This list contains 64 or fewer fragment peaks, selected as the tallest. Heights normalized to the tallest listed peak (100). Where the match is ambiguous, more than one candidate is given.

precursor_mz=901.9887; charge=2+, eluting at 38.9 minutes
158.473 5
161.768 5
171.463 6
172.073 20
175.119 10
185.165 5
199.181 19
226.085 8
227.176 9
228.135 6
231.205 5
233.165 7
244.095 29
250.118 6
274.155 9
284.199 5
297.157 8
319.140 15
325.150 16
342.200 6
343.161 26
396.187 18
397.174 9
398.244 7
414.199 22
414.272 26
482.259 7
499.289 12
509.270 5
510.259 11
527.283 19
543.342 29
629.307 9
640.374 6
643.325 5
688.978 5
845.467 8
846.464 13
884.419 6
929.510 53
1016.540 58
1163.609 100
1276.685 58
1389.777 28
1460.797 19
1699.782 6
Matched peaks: 175.12 = y1 +R, 929.51 = y8, 1016.54 = y9 +S, 1163.61 = y10 +F, 1276.69 = y11 +I, 1389.78 = y12 +L, 1460.80 = y13 +A, 244.10 = b2 +EN, 343.16 = b3 +V, 414.20 = b4 +A, 527.28 = b5 +L, 640.37 = b6 +I, 226.09 = b2-H2O, 325.15 = b3-H2O, 396.19 = b4-H2O, 397.17 = b4-NH3, 509.27 = b5-H2O, 510.26 = b5-NH3, 499.29 = a5, 199.18 = int LI-CO, 227.18 = int LI, 228.14 = int LN, 284.20 = int VAL
Peptide call: ENVALIFSPSLNTELR, 99%
Mods: none; Chemical formula: C80H131N21O26; Error: +3.0 ppm; Bonds covered: 8 of 15; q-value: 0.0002; Stretches of unproven order: E1-N2, P9-L15

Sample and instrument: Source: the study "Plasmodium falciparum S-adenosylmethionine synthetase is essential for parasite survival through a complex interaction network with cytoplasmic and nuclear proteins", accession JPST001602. Sample details: organism: Plasmodium falciparum; strain: NF54; extract: streptavidin pull-down of biotinylated proteins; method: nanoLC-MS/MS Orbitrap Exploris 480 DDA positive mode. The proteins had been digested by trypsin. The fragments were produced by HCD.